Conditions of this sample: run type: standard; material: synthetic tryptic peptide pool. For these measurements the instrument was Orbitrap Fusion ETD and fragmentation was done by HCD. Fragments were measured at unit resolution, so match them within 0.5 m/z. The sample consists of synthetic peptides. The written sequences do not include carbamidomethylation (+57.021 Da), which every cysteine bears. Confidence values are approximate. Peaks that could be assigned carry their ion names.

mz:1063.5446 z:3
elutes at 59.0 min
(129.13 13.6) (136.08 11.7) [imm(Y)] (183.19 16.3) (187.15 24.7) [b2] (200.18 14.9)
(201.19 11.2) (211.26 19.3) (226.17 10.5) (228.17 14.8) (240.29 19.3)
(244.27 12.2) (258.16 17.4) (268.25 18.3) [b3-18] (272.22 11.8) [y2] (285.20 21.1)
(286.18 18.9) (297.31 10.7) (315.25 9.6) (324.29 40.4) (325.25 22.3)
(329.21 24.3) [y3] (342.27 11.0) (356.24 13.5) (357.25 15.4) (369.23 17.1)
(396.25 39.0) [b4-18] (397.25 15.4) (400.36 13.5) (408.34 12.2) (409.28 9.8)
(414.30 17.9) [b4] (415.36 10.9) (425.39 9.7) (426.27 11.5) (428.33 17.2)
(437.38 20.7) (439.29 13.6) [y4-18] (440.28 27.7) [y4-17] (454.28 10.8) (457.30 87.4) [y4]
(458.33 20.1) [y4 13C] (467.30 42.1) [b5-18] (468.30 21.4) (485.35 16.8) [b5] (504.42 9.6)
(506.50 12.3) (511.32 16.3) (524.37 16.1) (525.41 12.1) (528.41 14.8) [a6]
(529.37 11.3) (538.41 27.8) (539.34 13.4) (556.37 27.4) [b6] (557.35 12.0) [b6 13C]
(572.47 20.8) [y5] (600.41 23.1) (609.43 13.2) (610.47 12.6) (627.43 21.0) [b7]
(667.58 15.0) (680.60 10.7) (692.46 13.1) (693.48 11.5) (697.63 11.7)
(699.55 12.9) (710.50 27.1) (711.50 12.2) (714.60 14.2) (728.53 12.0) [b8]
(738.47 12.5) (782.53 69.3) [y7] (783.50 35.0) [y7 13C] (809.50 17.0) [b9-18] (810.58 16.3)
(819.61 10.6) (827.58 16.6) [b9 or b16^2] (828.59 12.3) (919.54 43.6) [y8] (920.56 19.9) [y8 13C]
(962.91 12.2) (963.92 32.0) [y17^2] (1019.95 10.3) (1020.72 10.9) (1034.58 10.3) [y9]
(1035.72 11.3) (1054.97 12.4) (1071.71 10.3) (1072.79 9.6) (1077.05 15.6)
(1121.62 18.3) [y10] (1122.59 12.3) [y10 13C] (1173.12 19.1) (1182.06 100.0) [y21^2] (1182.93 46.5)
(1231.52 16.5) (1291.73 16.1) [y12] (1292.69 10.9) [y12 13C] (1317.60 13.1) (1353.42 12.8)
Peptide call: EGVQAAATVPILLYNLEDGLSDHPLDQGPR, probability 0.99
Elemental formula: C140H222N38O47
Monoisotopic mass: 3187.6150 Da
Precursor error: -0.9 ppm
Backbone bonds with an ion: 17 of 29
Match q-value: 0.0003
Precursor neutral mass: 3187.612 Da